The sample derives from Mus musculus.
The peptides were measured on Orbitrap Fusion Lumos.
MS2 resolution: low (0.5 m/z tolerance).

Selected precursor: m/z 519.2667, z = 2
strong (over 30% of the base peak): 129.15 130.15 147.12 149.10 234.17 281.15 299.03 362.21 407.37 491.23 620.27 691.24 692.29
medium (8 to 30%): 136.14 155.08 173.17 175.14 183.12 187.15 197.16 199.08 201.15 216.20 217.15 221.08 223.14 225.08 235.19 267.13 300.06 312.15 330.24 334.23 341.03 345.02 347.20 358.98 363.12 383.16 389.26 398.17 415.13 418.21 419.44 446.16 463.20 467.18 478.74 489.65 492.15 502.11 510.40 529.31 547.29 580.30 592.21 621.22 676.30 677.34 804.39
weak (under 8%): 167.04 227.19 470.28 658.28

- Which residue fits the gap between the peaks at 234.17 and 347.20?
  The residue matching the gap of 113.03 is leucine or isoleucine (L/I), residue mass 113.08.

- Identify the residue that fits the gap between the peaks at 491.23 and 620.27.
  The interval measures 129.04 and matches glutamate (E), residue mass 129.04.

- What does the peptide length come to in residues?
  Residue count: 9.

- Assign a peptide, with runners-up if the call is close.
  [Ammonia-loss]-QIHEEALSK 0.99

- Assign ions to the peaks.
  b6+: 691.24
y1-H2O+: 129.15
b5+: 620.27
b3+: 362.21
y1+: 147.12
y2+: 234.17
y7++: 407.37
b4+: 491.23
b6+ iso1: 692.29
b5+ iso1: 621.22
a3+: 334.23
y6+: 676.30
y5-H2O+: 529.31
y4+: 418.21
y3+: 347.20
b4+ iso1: 492.15
b3+ iso1: 363.12
y3-NH3+: 330.24
a2+: 197.16
y5+: 547.29
precursor-H2O++: 510.40
y6+ iso1: 677.34
b2+: 225.08
b7+: 804.39
y6-H2O+: 658.28

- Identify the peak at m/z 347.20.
  m/z 347.20 represents y3+, namely the last 3 residues (LSK), charge 1+.

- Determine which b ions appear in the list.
  b2, b3, b4, b5, b6 and b7.

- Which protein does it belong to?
  Presequence protease, mitochondrial (Pitrm1, Q8K411), residues 279 to 287.

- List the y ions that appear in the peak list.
  y1, y2, y3, y4, y5, y6 and y7.